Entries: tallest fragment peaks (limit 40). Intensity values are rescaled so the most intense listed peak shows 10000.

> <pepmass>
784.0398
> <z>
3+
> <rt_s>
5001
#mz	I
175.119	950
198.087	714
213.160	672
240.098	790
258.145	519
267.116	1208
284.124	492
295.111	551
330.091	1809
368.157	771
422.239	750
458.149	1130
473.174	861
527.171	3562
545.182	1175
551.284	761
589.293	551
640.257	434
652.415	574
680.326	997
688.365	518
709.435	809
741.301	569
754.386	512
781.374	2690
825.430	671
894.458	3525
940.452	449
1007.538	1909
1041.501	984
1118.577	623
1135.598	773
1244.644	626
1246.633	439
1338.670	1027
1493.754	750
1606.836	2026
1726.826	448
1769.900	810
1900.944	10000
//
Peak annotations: 422.239 = y3+ +FQK | 551.284 = y4+ +E | 680.326 = y5+ +E | 781.374 = y6+ +T | 894.458 = y7+ +L | 1007.538 = y8+ +I | 1135.598 = y9+ +Q | 330.091 = b2+ +C[+39.9949]W | 458.149 = b3+ +Q | 545.182 = b4+ +S | 258.145 = y2-NH3+ | 1118.577 = y9-NH3+ | 1246.633 = y10-NH3+ | 527.171 = b4-H2O+ | 640.257 = b5-H2O+ | 741.301 = b6-H2O+
Match: C[+39.9949]WQSLTAEQQQILTEEFQK, 0.75
Observed mass: 2349.098 Da

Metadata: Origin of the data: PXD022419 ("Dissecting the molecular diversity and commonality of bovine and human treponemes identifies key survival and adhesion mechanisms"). Conditions of this sample: organism: Treponema phagedenis; material: cell pellet. The peptides result from digestion with trypsin. The spectra were recorded on Q Exactive.